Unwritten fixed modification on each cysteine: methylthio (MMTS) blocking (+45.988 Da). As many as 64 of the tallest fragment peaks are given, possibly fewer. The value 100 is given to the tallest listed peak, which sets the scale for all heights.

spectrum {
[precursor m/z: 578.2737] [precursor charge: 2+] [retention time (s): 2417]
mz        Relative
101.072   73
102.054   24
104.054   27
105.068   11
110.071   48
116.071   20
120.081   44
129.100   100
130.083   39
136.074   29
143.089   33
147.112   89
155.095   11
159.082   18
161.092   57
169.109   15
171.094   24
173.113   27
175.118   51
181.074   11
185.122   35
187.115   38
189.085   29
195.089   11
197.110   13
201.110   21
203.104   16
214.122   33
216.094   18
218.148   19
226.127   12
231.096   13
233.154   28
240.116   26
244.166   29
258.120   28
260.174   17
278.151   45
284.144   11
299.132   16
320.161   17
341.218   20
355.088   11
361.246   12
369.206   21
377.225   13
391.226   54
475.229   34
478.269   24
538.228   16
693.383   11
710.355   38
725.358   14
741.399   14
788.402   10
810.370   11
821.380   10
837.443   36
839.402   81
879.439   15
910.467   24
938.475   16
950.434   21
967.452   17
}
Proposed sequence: TSQEMTTVMK
Chance of being right: 0.99
Elemental formula: C46H82N12O18S2; Theoretical neutral mass: 1154.5311 Da; Precursor mass error: +1.5 ppm; Intensity explained: 30%; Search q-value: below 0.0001
Ions assigned: imm(E) at 102.054; imm(M) at 104.054; y1 at 147.112; a2 at 161.092; b2 at 189.085; y2 at 278.151; b3-H2O at 299.132; y3 at 377.225; y8-H2O 2+ at 475.229; y4 at 478.269; y6 at 710.355; y7-H2O at 821.380; y7 at 839.402; y8-NH3 at 950.434; y8 at 967.452

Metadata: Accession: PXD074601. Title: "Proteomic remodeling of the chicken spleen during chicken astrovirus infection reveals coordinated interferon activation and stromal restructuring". organism=Gallus gallus. Conditions of this sample: strain: specific-pathogen-free White Leghorn; material: spleen; time: 4 days post-infection. The proteins underwent trypsin digestion. MS instrument: Q Exactive.